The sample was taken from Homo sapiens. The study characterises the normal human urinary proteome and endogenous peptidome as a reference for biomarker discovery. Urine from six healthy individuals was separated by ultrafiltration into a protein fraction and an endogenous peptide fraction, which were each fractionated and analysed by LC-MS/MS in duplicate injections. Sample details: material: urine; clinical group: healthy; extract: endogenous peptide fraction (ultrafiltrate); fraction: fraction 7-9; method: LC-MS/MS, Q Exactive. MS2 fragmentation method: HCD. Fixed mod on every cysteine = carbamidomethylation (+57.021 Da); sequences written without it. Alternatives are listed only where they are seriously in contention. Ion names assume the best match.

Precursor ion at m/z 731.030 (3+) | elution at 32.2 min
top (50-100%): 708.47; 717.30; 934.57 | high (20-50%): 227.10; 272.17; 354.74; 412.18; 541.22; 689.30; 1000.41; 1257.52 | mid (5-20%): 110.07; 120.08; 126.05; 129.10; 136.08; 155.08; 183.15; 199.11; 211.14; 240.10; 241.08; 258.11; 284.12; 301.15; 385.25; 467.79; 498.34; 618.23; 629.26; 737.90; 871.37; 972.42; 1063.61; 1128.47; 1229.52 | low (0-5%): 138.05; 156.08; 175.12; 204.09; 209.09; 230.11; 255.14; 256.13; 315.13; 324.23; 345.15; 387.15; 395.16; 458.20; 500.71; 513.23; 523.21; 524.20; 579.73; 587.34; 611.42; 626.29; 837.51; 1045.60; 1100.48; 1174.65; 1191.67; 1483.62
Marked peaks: {"y1": 175.12, "y2": 272.17, "y3": 385.25, "y4": 498.34, "y5": 611.42, "y6": 708.47, "y6 2+": 354.74, "y7": 837.51, "y8": 934.57, "y8 2+": 467.79, "y9": 1063.61, "y10": 1191.67, "y13 2+": 737.90, "b4": 458.20, "b5": 618.23, "b6": 717.30, "b8": 871.37, "b9": 1000.41, "b9 2+": 500.71, "b10": 1128.47, "b11": 1257.52, "b11 2+": 629.26, "y2-NH3": 255.14, "y9-H2O": 1045.60, "y10-NH3": 1174.65, "y10-H2O 2+": 587.34, "b3-H2O 2+": 156.08, "a6": 689.30, "a9": 972.42, "a10": 1100.48, "a11": 1229.52, "int. PG": 155.08, "int. PI-CO": 183.15, "int. EP-CO": 199.11, "int. EP-H2O": 209.09, "int. PI": 211.14, "int. EP": 227.10, "int. EQ-CO": 230.11, "int. EQ-H2O": 240.10, "int. EQ": 258.11, "int. PGE": 284.12, "int. GEQ": 315.13, "int. PIL": 324.23, "int. EQE": 387.15, "int. PGEQ": 412.18, "int. PGEQE": 541.22}
Putative peptide: DRGECVPGEQEPEPILIPR, probability 99%
Molecular formula: C93H151N27O32S
Calculated monoisotopic mass: 2190.0739 Da
Taxon: Homo sapiens
Order not shown by the fragments: D1-E4, P7-G8